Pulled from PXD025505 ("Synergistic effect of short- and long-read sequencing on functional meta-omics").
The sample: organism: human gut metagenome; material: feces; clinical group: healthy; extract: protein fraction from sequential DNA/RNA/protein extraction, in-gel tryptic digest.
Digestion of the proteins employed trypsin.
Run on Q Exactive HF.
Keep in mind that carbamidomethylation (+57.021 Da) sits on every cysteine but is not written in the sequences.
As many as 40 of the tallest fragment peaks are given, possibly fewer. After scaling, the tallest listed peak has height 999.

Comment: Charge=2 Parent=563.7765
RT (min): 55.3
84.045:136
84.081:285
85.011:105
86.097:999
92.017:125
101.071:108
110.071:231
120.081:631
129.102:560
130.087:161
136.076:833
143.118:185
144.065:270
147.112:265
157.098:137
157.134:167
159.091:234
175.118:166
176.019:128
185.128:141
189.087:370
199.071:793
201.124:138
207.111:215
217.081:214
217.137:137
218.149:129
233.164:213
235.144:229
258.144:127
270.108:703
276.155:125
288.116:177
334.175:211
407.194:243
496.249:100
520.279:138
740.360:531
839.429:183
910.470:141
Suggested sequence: DTAVGYLMEK
Chance of being right: 99%
Mods: none
Formula: C49H79N11O17S
Error: +0.7 ppm
Backbone bonds with an ion: 7 of 9
Neutral mass: 1125.538 Da
Order not shown by the fragments: D1-T2, G5-Y6
Peak labels: 84.045 [imm E-H2O], 84.081 [imm K-NH3], 86.097 [imm L/I], 129.102 [y1-H2O], 130.087 [y1-NH3], 136.076 [imm Y], 147.112 [y1], 157.098 [int. VG], 189.087 [a2], 199.071 [b2-H2O], 217.081 [b2], 258.144 [y2-H2O], 270.108 [b3-H2O], 276.155 [y2], 288.116 [b3], 334.175 [int. GYL], 407.194 [y3], 520.279 [y4], 740.360 [y6], 839.429 [y7], 910.470 [y8]